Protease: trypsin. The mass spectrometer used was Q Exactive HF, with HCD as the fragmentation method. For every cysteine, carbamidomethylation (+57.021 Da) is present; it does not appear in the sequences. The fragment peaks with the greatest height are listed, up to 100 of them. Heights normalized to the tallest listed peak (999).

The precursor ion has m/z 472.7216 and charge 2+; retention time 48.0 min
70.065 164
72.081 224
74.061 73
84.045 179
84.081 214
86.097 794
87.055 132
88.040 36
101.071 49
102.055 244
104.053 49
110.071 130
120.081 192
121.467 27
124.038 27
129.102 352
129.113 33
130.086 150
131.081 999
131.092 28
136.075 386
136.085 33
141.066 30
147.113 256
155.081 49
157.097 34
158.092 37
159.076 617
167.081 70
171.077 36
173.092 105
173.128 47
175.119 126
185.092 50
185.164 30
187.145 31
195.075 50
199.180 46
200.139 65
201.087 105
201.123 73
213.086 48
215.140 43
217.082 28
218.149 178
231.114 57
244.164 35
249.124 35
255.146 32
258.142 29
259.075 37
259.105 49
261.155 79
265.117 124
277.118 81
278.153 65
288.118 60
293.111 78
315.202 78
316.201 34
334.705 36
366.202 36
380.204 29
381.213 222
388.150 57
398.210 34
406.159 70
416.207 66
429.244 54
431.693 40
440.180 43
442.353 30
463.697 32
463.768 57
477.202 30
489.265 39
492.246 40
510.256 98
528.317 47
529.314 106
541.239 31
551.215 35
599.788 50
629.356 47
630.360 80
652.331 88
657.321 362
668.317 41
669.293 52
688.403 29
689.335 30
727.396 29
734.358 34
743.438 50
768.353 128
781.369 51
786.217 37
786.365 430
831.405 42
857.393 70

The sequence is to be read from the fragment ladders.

Since the precursor at m/z 472.7216 has charge 2+, its neutral mass is 943.429 Da.

y ladder, read from the C-terminal end, beginning with water plus a proton (19.018):
y1 147.113: +128.095 = K
y2 218.149: +71.036 = A
y3 381.213: +163.064 = Y
y4 510.256: +129.043 = E
y5 657.321: +147.065 = F
y6 786.365: +129.044 = E
y7 857.393: +71.028 = A
Step from the last y ion to MH+: 87.04 = S

Starting from a proton (1.007), the b series reads from the N-terminus:
b2 159.076: +158.069 = tentatively A + S, or G + T, order unknown
b3 288.118: +129.042 = E

Spectrum assigned to SAEFEYAK (calc. 943.429 Da).

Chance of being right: 99%
Annotated peaks: 147.11 (y1), 218.15 (y2), 381.21 (y3), 510.26 (y4), 657.32 (y5), 786.37 (y6), 857.39 (y7), 159.08 (b2), 288.12 (b3), 129.10 (y1-H2O), 130.09 (y1-NH3), 200.14 (y2-H2O), 201.12 (y2-NH3), 492.25 (y4-H2O), 768.35 (y6-H2O), 141.07 (b2-H2O), 131.08 (a2), 173.09 (internal AE-CO), 201.09 (internal AE), 249.12 (internal EF-CO), 259.11 (internal EF-H2O), 265.12 (internal EY-CO), 277.12 (internal EF), 293.11 (internal EY), 388.15 (internal EFE-H2O), 406.16 (internal EFE), 440.18 (internal FEY), 84.05 (immonium E-H2O), 84.08 (immonium K-NH3), 102.06 (immonium E), 120.08 (immonium F), 136.08 (immonium Y)